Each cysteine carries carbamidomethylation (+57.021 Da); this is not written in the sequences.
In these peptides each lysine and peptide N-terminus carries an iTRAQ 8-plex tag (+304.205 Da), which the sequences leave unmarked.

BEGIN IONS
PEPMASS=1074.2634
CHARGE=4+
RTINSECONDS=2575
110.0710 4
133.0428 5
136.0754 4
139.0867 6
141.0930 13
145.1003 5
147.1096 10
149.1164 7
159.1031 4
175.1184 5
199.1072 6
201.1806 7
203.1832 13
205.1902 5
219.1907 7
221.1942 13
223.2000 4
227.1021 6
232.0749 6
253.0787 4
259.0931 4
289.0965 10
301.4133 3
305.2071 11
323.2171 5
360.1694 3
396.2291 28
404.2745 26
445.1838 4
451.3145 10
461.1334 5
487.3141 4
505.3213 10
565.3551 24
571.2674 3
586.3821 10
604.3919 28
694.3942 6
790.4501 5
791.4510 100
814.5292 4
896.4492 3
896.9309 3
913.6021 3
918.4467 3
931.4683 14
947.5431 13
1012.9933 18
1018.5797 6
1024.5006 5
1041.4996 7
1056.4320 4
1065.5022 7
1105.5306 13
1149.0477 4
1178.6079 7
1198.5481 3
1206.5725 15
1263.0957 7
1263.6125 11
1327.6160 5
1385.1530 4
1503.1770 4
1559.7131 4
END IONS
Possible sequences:
1. VTVPIVSDDECRDAYGQSDIEDSM[Oxidation]ICAGVPEGGK (high)
Modified residues: oxidation on M24
Monoisotopic mass: 4293.0337 Da
Error: -2.1 ppm
Bond coverage: 22 of 33
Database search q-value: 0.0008
Observed mass: 4293.024 Da
Residues whose order the peaks leave open: S7-A14, S23-I25, G28-V29
Annotation: 133.0428 Imm-C(cam), 136.0754 Imm-Y, 199.1072 int PE-CO, 227.1021 int PE, 232.0749 int CA, 289.0965 int CAG, 396.2291 y5++, 404.2745 b1, 451.3145 y1, 487.3141 b2-H2O, 505.3213 b2, 565.3551 y3, 586.3821 b3-H2O, 604.3919 b3, 694.3942 y4, 791.4510 y5, 814.5292 b5, 913.6021 b6, 931.4683 b14++, 947.5431 y7, 1012.9933 b15++, 1018.5797 y8, 1041.4996 b16++, 1105.5306 b17++, 1149.0477 b18++, 1178.6079 y9, 1198.5481 y30+++, 1206.5725 b19++, 1263.0957 b20++, 1327.6160 b21++, 1385.1530 b22++

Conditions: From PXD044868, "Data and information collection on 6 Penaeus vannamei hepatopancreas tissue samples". Species of origin: Penaeus vannamei. Sample details: material: hepatopancreas; treatment: white spot syndrome virus infection; time: 12 h post infection. Protein cleavage by trypsin. The measurements were made on Q Exactive HF.